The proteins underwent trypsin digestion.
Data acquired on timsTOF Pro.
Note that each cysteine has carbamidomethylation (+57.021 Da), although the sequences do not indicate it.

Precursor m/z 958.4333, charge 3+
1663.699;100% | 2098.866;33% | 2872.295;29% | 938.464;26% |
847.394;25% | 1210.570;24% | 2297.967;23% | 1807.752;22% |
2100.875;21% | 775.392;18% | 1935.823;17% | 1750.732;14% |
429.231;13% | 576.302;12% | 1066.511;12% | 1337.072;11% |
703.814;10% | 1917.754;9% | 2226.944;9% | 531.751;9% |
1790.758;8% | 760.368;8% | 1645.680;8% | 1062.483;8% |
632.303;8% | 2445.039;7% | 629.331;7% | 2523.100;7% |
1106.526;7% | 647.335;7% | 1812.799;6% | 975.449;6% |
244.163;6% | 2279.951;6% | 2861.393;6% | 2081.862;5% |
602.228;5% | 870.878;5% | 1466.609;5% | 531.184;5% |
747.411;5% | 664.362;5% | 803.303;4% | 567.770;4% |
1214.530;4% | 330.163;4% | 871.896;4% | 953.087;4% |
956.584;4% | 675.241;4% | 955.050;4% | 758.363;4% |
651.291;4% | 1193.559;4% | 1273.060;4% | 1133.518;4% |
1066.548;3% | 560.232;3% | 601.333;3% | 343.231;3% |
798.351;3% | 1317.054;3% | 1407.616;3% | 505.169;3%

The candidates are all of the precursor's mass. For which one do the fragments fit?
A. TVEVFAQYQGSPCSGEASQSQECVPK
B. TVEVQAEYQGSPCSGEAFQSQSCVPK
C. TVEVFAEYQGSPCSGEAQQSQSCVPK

Pick A, TVEVFAQYQGSPCSGEASQSQECVPK.

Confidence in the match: 99%
Fragment matches: 244.163: y2; 330.163: b3; 343.231: y3; 429.231: b4; 505.169: internal SQEC; 531.184: internal PCSGE; 531.751: y9²⁺; 576.302: b5; 629.331: b6-H2O; 632.303: y5; 647.335: b6; 651.291: y12-H2O²⁺; 703.814: y13²⁺; 758.363: b7-NH3; 760.368: y6; 775.392: b7; 847.394: y7; 938.464: b8; 975.449: y8; 1062.483: y9; 1066.511: b9; 1106.526: b10-NH3; 1133.518: y10; 1193.559: b11-NH3; 1210.570: b11; 1337.072: y24²⁺; 1645.680: y15-H2O; 1663.699: y15; 1750.732: y16; 1807.752: y17; 1935.823: y18; 2081.862: y19-NH3; 2098.866: y19; 2226.944: y20; 2279.951: y21-H2O; 2297.967: y21; 2445.039: y22